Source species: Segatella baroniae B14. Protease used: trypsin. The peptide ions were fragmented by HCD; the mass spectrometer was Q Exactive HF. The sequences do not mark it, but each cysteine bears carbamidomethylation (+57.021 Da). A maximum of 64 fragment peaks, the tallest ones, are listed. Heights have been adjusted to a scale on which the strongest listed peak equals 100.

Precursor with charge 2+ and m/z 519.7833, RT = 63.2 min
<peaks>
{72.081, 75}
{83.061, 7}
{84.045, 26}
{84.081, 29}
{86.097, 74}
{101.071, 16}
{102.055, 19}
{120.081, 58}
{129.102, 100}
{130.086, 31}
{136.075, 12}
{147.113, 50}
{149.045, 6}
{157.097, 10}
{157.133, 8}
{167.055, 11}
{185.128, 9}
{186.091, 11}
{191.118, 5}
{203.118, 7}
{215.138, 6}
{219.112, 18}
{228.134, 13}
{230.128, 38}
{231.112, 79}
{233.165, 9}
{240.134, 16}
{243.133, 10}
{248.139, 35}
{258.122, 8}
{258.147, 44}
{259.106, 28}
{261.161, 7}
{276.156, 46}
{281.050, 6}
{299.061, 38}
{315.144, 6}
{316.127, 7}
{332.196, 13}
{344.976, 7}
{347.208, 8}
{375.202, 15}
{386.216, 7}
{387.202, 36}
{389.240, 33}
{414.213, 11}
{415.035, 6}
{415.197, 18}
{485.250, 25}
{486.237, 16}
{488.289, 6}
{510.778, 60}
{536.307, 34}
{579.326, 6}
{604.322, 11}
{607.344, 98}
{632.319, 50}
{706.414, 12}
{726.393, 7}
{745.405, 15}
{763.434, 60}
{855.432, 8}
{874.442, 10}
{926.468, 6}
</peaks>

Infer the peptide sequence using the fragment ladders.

The neutral mass of the precursor (m/z 519.7833, 2+) is 1037.552 Da.

y series read C-terminus first; origin at water plus a proton (19.018):
y1 147.113: +128.095 = K
y2 276.156: +129.043 = E
y3 389.240: +113.084 = L/I
y4 536.307: +147.067 = F
y5 607.344: +71.037 = A
y6 706.414: +99.070 = V
y7 763.434: +57.020 = G
Interval from the last y ion to the full peptide (MH+): 275.13 = a gap that could be F + Q, or K + M(+15.99)

These steps get as far as {275.13}GVAFLEK, leaving the gaps open. I and L are not distinguished.

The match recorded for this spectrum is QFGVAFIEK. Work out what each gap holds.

275.13: QF, 275.127 by calculation
The whole peptide comes to 1037.555 Da, against 1037.552 measured.

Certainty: firm
Fragment matches: 72.081 imm. V | 84.045 imm. E-H2O | 84.081 imm. K-NH3 | 86.097 imm. L/I | 101.071 a1+ | 102.055 imm. E | 120.081 imm. F | 129.102 y1-H2O+ | 130.086 y1-NH3+ | 147.113 y1+ | 157.097 int GV | 191.118 int AF-CO | 215.138 int IE-CO | 219.112 int AF | 228.134 int GVA | 233.165 int FI-CO | 243.133 int IE | 248.139 a2+ | 258.122 b2-H2O+ | 258.147 y2-H2O+ | 259.106 b2-NH3+ | 261.161 int FI | 276.156 y2+ | 315.144 b3-H2O+ | 316.127 b3-NH3+ | 332.196 int AFI | 375.202 int FGVA | 389.240 y3+ | 414.213 b4-H2O+ | 415.197 b4-NH3+ | 485.250 b5-H2O+ | 486.237 b5-NH3+ | 510.778 p-H2O++ | 536.307 y4+ | 607.344 y5+ | 632.319 b6-H2O+ | 706.414 y6+ | 745.405 b7-H2O+ | 763.434 y7+ | 874.442 b8-H2O+
Likely also present: IAEFGTVFR (2+), giving 185.128 b2+ | 579.326 y5+ | 726.393 y6+ | 855.432 y7+ | 926.468 y8+